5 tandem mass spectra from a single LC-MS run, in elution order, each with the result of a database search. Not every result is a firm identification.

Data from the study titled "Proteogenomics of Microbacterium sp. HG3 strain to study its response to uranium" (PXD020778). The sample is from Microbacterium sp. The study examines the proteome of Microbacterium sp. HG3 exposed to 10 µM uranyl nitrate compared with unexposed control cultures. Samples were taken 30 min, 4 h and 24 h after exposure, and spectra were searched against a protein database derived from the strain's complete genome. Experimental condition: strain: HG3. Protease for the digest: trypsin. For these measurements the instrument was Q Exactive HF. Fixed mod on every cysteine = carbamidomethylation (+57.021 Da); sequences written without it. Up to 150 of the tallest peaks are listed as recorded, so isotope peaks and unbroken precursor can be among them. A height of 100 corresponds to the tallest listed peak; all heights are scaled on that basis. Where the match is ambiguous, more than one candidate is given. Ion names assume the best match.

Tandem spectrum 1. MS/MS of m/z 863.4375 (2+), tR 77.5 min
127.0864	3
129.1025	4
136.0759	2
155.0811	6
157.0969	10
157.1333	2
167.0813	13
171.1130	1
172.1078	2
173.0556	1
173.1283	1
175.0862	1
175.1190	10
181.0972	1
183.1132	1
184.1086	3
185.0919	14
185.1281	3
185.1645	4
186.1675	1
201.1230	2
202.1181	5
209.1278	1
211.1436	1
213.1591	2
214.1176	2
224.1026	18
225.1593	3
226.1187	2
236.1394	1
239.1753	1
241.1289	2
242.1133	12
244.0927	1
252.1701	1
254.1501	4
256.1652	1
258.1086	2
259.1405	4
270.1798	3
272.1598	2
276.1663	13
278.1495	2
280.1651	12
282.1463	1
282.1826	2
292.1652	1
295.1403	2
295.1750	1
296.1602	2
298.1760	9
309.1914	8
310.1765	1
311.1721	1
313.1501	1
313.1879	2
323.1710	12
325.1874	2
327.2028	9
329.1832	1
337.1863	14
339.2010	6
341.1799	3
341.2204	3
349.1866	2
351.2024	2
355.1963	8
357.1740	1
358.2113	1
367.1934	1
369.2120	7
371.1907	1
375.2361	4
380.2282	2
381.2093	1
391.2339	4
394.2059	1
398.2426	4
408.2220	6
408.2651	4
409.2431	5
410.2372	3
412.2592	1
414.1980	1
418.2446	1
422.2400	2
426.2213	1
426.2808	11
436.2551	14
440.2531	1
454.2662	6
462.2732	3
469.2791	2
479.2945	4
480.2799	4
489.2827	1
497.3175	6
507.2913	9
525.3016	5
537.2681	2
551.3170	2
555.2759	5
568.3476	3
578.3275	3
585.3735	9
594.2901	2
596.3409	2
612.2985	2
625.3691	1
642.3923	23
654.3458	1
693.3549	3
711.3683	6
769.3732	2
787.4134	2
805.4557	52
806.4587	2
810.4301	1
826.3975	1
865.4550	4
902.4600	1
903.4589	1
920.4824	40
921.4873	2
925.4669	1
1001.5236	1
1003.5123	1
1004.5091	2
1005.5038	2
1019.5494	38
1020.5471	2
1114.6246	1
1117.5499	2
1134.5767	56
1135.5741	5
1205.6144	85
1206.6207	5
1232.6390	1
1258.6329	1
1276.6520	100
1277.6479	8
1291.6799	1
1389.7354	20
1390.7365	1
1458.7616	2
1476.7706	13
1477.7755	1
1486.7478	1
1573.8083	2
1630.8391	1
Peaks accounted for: none made
Peptide candidates: unassigned

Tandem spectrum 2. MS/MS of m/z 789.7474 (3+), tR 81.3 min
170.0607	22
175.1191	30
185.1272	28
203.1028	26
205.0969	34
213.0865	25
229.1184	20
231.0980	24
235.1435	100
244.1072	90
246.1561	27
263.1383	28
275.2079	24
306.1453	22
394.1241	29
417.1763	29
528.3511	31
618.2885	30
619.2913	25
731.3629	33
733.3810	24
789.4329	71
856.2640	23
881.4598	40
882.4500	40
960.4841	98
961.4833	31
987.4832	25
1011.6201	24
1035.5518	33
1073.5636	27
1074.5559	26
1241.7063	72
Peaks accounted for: none made
Peptide candidates: none found

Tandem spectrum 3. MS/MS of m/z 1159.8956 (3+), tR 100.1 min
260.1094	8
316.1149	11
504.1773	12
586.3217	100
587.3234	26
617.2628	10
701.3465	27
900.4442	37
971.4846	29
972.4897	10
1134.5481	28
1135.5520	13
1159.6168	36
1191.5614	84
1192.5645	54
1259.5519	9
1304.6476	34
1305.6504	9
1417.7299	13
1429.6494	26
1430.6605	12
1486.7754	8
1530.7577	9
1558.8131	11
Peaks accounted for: none made
Peptide candidates: no reliable match

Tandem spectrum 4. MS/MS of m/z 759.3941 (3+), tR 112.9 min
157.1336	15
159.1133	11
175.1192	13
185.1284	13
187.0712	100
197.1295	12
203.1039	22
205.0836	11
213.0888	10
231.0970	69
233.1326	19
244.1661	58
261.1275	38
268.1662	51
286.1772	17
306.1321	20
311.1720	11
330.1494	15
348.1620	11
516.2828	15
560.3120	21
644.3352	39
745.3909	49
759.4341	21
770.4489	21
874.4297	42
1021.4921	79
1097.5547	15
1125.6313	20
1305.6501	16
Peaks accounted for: none made
Peptide candidates: unidentified

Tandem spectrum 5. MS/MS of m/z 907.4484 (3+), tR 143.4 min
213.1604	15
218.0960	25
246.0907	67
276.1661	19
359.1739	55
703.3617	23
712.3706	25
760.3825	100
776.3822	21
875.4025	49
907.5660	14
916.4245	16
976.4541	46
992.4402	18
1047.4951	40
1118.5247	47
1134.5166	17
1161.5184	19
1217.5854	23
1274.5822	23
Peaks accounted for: none made
Peptide candidates: not identified
Seems to contain ions of: NMITGAAQM(+15.99)DGAILVVAATDGPMAQTR (3+, m/z 907.11): 246.09 b2, 276.17 y2, 359.17 b3, 760.38 y7, 875.40 y8, 976.45 y9, 1047.50 y10, 1118.52 y11